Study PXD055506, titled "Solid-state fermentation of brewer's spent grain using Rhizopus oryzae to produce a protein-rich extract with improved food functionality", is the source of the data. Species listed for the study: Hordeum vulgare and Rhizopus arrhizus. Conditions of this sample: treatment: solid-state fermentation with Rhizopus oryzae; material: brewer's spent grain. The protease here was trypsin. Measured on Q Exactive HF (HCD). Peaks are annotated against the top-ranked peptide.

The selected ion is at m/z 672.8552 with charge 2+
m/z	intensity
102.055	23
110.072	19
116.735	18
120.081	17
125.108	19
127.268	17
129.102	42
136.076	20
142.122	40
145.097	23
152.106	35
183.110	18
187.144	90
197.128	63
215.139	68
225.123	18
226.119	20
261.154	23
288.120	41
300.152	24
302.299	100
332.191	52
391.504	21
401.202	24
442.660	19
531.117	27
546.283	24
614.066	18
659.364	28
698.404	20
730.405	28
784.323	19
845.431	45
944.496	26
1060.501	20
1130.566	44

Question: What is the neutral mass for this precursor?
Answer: It comes to 1343.696 Da, via (m/z − 1.00728) × 2.

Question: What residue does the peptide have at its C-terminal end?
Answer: Lysine (K).

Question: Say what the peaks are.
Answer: {"y2": 261.154, "y3": 332.191, "y5": 546.283, "y6": 659.364, "y7": 730.405, "y8": 845.431, "y9": 944.496, "y11": 1130.566, "b2": 215.139, "b4": 401.202, "y1-H2O": 129.102, "b2-H2O": 197.128, "a2": 187.144, "internal-TAD": 288.120, "internal-DAL": 300.152}

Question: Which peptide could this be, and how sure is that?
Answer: LTADVDALDVANK, 0.99

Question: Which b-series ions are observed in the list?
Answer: b2 and b4.

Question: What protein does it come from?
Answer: Large ribosomal subunit protein uL23 N-terminal domain-containing protein (G6F51_007619, A0A9P6Y9D6, Rhizopus oryzae), residues 130 to 142 (shared; other genes: 2).

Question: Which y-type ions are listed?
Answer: y2, y3, y5, y6, y7, y8, y9 and y11.